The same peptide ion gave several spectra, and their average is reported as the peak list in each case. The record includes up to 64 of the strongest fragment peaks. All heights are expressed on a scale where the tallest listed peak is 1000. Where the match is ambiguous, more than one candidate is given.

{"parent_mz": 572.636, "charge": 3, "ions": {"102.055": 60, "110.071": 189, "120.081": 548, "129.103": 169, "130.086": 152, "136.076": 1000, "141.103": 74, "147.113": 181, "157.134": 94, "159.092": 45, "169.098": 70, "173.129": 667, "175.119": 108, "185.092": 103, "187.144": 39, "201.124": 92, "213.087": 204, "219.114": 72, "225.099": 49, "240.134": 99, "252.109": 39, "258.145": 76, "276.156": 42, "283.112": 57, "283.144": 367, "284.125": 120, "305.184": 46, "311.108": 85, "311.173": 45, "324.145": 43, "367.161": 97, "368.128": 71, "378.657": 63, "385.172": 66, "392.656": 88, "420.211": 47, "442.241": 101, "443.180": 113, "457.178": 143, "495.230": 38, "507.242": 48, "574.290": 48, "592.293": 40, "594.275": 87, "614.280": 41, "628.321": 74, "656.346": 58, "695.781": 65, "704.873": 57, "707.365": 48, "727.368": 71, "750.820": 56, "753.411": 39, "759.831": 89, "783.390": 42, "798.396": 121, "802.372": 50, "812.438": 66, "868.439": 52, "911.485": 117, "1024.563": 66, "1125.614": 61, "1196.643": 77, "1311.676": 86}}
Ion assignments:
ion	m/z
y1+ +K	147.11
y3+ +SA	305.18
y4+ +H	442.24
y5+ +W	628.32
y7+ +AI	812.44
b2+ +M(ox)Y	311.11
b3+ +G	368.13
y1-H2O+	129.10
y1-NH3+	130.09
y2-NH3+	201.12
b7-CH4SO+	656.35
a2+	283.11
internal-PAA	240.13
internal-PAAA	311.17
imm. H	110.07
imm. Y	136.08
imm. W	159.09
Best match: M(ox)YGLPAAAIAIWHSAK
P(correct): 90%
Other contenders: none
Calculated mass: 1714.8865 Da; From protein: PTS system glucose-specific EIICB component (ptsG, P69786); Residues the ladder does not order: M1-Y2, L4-I9, A10-I11, S14-A15

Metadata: Origin (species): Escherichia coli. The fragmentation method was HCD.